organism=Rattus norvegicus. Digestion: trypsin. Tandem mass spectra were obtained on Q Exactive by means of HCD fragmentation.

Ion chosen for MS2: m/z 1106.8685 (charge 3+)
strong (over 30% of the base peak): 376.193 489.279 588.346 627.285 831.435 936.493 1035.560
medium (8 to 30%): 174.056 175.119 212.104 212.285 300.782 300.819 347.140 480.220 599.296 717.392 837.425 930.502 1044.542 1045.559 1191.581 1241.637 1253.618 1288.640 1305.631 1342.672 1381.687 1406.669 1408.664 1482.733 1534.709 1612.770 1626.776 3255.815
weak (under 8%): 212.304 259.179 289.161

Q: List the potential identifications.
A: LNDHFPLVVW[+31.9898]QTGSGTQTNM[+15.9949]NVNEVISNR (strong)

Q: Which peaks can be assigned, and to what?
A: {"y1": 175.119, "y2": 289.161, "y3": 376.193, "b4": 480.220, "y4": 489.279, "y5": 588.346, "a5": 599.296, "b5": 627.285, "y6": 717.392, "y7": 831.435, "b7": 837.425, "y8": 930.502, "b8": 936.493, "b9": 1035.560, "y9": 1044.542, "y10": 1191.581, "b10": 1253.618, "y11": 1305.631, "y12-CH4SO": 1342.672, "b11": 1381.687, "y12": 1406.669, "b12": 1482.733, "y13": 1534.709, "b14": 1626.776}

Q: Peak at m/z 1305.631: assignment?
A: That's y11 at m/z 1305.631, in other words the last 11 residues (NMNVNEVISNR), charge 1+.

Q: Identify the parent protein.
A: Fumarate hydratase, mitochondrial (Fh, P14408), residues 129 to 157.